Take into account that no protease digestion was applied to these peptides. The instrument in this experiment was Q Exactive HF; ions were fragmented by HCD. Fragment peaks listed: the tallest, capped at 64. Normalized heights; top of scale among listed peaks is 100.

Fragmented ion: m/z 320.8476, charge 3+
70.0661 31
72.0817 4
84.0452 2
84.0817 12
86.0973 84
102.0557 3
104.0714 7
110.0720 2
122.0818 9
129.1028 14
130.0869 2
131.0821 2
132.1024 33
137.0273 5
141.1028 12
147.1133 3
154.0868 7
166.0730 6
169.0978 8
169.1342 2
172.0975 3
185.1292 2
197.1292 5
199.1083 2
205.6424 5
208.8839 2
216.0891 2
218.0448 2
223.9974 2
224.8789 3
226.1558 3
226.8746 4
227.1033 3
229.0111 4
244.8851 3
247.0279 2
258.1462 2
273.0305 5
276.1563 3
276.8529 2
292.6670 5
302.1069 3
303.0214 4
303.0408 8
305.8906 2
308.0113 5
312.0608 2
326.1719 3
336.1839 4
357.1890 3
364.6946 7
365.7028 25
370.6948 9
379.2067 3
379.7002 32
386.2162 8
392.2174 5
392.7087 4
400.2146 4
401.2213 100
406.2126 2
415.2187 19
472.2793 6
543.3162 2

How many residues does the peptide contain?
9 residues long.

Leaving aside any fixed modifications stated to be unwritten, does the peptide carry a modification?
None to report.

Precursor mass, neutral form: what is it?
In daltons, 959.521, from (m/z − 1.00728) × 3.

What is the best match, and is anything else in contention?
RAAERSSAL - probable; or RPRSSSGTL - outside chance
The evidence is split between these peptides.

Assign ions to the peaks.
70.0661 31 ?
72.0817 4 ?
84.0452 2 Imm-E-H2O
84.0817 12 ?
86.0973 84 Imm-L/I
102.0557 3 Imm-E
104.0714 7 ?
110.0720 2 ?
122.0818 9 ?
129.1028 14 ?
130.0869 2 ?
131.0821 2 ?
132.1024 33 y1
137.0273 5 ?
141.1028 12 ?
147.1133 3 ?
154.0868 7 ?
166.0730 6 ?
169.0978 8 ?
169.1342 2 ?
172.0975 3 ?
185.1292 2 y2-H2O
197.1292 5 ?
199.1083 2 ?
205.6424 5 ?
208.8839 2 ?
216.0891 2 ?
218.0448 2 ?
223.9974 2 ?
224.8789 3 ?
226.1558 3 ?
226.8746 4 ?
227.1033 3 ?
229.0111 4 ?
244.8851 3 ?
247.0279 2 ?
258.1462 2 ?
273.0305 5 ?
276.1563 3 ?
276.8529 2 ?
292.6670 5 b5++
302.1069 3 ?
303.0214 4 ?
303.0408 8 ?
305.8906 2 ?
308.0113 5 ?
312.0608 2 ?
326.1719 3 ?
336.1839 4 b6++
357.1890 3 internal-AER
364.6946 7 ?
365.7028 25 ?
370.6948 9 b7-H2O++
379.2067 3 ?
379.7002 32 b7++
386.2162 8 ?
392.2174 5 ?
392.7087 4 ?
400.2146 4 ?
401.2213 100 ?
406.2126 2 b8-H2O++
415.2187 19 b8++
472.2793 6 ?
543.3162 2 ?

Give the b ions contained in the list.
b5, b6, b7 and b8.

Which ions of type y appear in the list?
y1.

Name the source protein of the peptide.
Nuclear mitotic apparatus protein 1 (NUMA1, Q14980), residues 1282 to 1290.